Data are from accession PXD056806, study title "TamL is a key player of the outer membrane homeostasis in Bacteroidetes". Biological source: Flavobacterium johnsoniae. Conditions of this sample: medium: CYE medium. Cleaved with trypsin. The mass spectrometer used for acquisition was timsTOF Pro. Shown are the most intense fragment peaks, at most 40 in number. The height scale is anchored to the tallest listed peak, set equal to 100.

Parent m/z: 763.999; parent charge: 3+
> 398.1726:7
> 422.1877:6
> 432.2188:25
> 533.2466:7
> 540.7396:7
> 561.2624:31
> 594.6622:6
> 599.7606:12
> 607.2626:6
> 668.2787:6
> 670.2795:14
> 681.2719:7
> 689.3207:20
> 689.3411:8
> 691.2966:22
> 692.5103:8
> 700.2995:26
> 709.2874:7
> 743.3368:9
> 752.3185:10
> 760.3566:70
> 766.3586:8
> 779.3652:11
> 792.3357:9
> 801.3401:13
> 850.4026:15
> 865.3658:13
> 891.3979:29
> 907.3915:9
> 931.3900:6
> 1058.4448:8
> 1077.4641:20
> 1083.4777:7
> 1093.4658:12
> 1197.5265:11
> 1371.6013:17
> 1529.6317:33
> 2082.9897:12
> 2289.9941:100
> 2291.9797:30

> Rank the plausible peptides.
IGEVHDGAATM(ox)DWMAQEQER
Confidence: 98%

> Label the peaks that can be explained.
y3 = 432.2188, b11-H2O++ = 540.7396, y4 = 561.2624, b12++ = 607.2626, y10++ = 670.2795, y5 = 689.3207, b13-H2O++ = 691.2966, b13++ = 700.2995, y6-NH3 = 743.3368, y6 = 760.3566, b8 = 779.3652, b15-H2O++ = 792.3357, b15++ = 801.3401, b9 = 850.4026, b16++ = 865.3658, y7 = 891.3979, b19++ = 1058.4448, y8 = 1077.4641, parent = 2289.9941

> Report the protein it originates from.
Elongation factor G (fusA, A0A1M5L9A9), residues 38 to 57.

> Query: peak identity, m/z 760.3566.
The ion observed at m/z 760.3566 is y6. It represents the last 6 residues (AQEQER), charge 1+.

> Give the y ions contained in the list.
y3, y4, y5, y6, y7, y8 and y10.